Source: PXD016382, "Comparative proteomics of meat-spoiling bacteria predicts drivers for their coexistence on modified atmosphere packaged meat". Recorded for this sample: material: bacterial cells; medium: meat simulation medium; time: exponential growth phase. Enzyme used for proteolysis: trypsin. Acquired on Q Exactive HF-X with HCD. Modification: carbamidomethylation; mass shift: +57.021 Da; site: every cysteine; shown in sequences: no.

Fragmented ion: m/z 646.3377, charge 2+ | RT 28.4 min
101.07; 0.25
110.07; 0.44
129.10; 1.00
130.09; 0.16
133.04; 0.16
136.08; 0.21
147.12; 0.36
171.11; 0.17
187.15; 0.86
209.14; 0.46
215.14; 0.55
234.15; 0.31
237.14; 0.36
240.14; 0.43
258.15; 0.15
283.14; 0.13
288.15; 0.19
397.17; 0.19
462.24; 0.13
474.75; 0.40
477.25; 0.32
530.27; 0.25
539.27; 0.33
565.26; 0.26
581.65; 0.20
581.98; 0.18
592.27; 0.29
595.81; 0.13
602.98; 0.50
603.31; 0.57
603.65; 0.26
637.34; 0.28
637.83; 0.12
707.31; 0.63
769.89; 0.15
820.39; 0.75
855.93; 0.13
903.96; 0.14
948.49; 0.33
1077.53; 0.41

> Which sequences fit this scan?
TLEKLDDSNTR [99%]

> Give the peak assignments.
a2 (187.15), b2 (215.14), y8++ (474.75), y4 (477.25), y9-H2O++ (530.27), y9++ (539.27), y5 (592.27), y10++ (595.81), precursor-H2O++ (637.34), precursor-NH3++ (637.83), y6 (707.31), y7 (820.39), y8 (948.49), y9 (1077.53)

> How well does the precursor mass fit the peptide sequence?
Using the theoretical m/z of 646.3281, one obtains an error of +14.9 ppm.

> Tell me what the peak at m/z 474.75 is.
That's y8++ at m/z 474.75, in other words the last 8 residues (KLDDSNTR), charge 2+.